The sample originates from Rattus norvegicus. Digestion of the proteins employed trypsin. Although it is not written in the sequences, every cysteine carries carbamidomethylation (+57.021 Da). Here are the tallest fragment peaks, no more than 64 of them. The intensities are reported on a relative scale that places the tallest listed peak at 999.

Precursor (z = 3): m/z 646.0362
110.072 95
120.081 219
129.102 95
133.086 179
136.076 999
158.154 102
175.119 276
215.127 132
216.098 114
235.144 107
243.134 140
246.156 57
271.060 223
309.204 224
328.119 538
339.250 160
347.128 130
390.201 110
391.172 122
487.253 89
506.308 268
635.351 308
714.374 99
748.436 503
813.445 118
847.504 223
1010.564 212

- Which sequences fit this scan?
  ATSQVVAGVIYVIEFIAR
Certainty: 99%

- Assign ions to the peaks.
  {"imm. F": 120.081, "imm. Y": 136.076, "y1": 175.119, "SQ internal": 216.098, "IE internal": 243.134, "y2": 246.156, "IEF internal": 390.201, "b5": 487.253, "y4": 506.308, "y5": 635.351, "b8": 714.374, "y6": 748.436, "b9": 813.445, "y7": 847.504, "y8": 1010.564}

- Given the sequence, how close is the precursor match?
  Using the theoretical m/z of 646.0349, one obtains an error of +2.0 ppm.

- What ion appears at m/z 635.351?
  The signal at m/z 635.351 corresponds to y5, namely the last 5 residues (EFIAR), charge 1+.

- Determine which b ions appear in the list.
  b5, b8 and b9.